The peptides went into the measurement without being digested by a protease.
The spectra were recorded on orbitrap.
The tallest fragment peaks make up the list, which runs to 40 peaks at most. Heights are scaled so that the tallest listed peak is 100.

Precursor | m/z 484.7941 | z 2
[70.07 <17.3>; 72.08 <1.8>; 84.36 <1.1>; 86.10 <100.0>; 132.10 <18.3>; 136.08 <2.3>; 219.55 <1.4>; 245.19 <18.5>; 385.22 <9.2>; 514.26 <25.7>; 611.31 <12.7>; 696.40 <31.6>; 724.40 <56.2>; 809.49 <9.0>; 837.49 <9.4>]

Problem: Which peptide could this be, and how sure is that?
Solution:
1. RIDEPILL - 99%

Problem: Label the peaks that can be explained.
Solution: 86.10: L/I immonium, 724.40: b6, 696.40: a6, 514.26: b4, 245.19: y2, 132.10: y1, 70.07: P immonium, 611.31: b5, 837.49: b7, 385.22: b3, 809.49: a7

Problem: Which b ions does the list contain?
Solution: b3, b4, b5, b6 and b7.

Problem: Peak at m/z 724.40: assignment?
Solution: The signal at m/z 724.40 is annotated b6: the first 6 residues (RIDEPI), charge 1+.